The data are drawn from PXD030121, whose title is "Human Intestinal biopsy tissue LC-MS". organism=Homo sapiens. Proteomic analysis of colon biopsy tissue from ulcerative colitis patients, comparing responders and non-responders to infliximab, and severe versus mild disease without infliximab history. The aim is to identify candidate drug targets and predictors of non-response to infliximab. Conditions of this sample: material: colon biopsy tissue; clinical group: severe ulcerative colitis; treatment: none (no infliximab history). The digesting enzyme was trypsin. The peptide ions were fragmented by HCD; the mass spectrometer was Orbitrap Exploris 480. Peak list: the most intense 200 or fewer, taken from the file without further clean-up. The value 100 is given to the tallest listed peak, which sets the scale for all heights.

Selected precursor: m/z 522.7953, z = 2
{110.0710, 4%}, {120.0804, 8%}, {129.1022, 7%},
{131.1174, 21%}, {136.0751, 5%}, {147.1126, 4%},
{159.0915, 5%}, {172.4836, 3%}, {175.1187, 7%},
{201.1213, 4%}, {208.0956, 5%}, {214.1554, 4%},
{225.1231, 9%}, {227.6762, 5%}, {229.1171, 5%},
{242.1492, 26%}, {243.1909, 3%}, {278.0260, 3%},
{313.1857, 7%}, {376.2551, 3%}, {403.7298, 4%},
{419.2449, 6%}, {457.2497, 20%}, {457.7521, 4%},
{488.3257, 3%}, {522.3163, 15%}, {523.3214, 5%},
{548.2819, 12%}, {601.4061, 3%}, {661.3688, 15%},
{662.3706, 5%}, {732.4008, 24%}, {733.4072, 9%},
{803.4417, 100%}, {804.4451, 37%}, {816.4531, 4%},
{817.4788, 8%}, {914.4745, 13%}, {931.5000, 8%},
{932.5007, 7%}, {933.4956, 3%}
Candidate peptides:
1. LQAALEMLR: 99%
Modifications: none
Elemental formula: C45H81N13O13S
Monoisotopic mass: 1043.5798 Da
Precursor mass error: -3.5 ppm
Intensity explained: 71%
Cleavages seen: 7 of 8
Protein match: Tripartite motif-containing protein 5 (TRIM5, Q9C035)
Residues: 142-150
Measured neutral mass: 1043.576 Da
Fragment assignments:
ion	m/z
y1	175.1187
a2	214.1554
b2-NH3	225.1231
b2	242.1492
b3	313.1857
y3	419.2449
y8-H2O(2+)	457.2497
y8-H2O(2+) 13C	457.7521
y4	548.2819
y5	661.3688
y5 13C	662.3706
y6	732.4008
y6 13C	733.4072
y7	803.4417
y7 13C	804.4451
y8-NH3	914.4745
y8	931.5000
y8 13C	932.5007
y8 13C2	933.4956